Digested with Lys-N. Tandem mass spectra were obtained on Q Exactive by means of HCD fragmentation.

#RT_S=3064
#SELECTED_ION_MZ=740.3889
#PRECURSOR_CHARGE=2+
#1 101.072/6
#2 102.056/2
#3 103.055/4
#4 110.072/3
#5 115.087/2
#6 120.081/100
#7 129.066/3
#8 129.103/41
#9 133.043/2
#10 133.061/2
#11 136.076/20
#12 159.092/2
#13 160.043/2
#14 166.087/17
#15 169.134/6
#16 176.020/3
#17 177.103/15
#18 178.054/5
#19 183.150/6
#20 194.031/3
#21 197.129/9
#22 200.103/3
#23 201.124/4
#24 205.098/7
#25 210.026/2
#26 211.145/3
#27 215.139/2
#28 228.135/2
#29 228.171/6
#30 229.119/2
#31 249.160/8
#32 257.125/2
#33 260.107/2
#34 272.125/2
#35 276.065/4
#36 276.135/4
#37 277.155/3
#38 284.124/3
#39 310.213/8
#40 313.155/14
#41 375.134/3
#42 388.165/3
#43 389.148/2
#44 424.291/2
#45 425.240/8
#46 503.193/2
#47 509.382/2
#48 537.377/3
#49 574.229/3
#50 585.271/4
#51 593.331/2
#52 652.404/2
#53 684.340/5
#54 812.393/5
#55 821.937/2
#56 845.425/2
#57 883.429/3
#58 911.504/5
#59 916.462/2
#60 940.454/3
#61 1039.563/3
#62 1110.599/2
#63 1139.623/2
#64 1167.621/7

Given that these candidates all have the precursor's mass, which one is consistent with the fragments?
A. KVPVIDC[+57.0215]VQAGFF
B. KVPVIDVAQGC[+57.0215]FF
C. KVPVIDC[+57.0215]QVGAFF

Answer: A, KVPVIDC[+57.0215]VQAGFF.

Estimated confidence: confident, 99%
Assignments:
ion	m/z
Imm-Q	101.072
Imm-F	120.081
internal-AG	129.066
Imm-C(cam)	133.043
y1	166.087
internal-VP-CO	169.134
internal-GF-CO	177.103
internal-VP	197.129
internal-QA	200.103
internal-ID-CO	201.124
internal-GF	205.098
b2-NH3	211.145
internal-VQ	228.135
b2	228.171
internal-ID	229.119
internal-QAG	257.125
internal-C[+57.0215]V	260.107
internal-DC[+57.0215]	276.065
internal-AGF	276.135
internal-PVI	310.213
y2	313.155
internal-DC[+57.0215]V	375.134
internal-C[+57.0215]VQ	388.165
internal-IDC[+57.0215]	389.148
b4	424.291
internal-PVID	425.240
internal-DC[+57.0215]VQ	503.193
a5	509.382
b5	537.377
internal-PVIDC[+57.0215]	585.271
b6	652.404
internal-PVIDC[+57.0215]V	684.340
b8	911.504
b9	1039.563
b10	1110.599
a11	1139.623
b11	1167.621